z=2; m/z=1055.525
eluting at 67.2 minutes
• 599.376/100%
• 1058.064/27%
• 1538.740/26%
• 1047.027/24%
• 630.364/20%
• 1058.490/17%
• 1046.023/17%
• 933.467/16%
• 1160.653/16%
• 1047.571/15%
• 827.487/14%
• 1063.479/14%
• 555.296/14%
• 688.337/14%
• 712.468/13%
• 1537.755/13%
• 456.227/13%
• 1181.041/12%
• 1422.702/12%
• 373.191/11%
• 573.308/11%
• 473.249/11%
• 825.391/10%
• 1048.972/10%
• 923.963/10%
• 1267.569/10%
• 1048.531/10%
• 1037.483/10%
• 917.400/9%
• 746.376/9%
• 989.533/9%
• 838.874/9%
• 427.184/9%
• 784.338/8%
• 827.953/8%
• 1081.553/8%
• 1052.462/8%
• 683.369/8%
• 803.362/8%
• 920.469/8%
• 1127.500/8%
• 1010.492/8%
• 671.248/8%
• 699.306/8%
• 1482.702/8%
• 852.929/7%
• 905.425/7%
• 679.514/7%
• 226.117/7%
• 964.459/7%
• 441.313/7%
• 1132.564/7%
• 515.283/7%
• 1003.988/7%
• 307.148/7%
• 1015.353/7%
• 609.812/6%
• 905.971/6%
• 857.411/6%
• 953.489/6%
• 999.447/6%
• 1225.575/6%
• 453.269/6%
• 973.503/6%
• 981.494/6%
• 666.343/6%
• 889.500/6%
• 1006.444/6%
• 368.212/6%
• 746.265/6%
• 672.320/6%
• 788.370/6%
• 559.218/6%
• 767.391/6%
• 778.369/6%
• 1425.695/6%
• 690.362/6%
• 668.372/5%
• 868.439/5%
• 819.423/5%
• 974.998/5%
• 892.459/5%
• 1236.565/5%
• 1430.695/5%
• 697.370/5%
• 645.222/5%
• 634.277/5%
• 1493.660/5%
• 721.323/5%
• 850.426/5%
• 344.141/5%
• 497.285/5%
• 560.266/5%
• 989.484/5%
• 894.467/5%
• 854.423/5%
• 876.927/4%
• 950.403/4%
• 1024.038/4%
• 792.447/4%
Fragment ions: 599.376 is y_5+ | 712.468 is y_6+ | 827.487 is y_7+ | 1047.571 is y_9+ | 1160.653 is y_10+ | 1422.702 is y_12+ | 1537.755 is y_13+ | 933.467 is y_16++ | 373.191 is b_3+ | 573.308 is b_5+ | 688.337 is b_6+ | 803.362 is b_7+ | 950.403 is b_8+ | 1063.479 is b_9+ | 515.283 is y_9-H2O++ | 981.494 is y_17-NH3++ | 456.227 is b_4-H2O+ | 555.296 is b_5-H2O+ | 1493.660 is b_13-H2O+ | 1047.027 is p-NH3++ | 453.269 is int IPEL
Peptide candidates:
- MLQTVDDM(ox)LGYDIPELLK 99%
PTMs: oxidation on M8; Molecular formula: C93H152N20O31S2; Matched intensity: 36%; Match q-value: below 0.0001; Observed mass: 2109.035 Da; Order not shown by the fragments: M1-L2, T4-V5, G10-Y11, P14-K18

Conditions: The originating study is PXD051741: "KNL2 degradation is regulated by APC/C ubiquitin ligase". Sample origin: Arabidopsis thaliana. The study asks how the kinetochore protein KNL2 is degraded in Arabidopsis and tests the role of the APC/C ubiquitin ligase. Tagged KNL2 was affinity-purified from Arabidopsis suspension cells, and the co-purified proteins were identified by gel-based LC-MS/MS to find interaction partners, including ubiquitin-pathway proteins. Experimental condition: extract: IgG bead affinity purification, in-gel tryptic digest. Peptides were generated by digestion with trypsin. Acquired on maXis.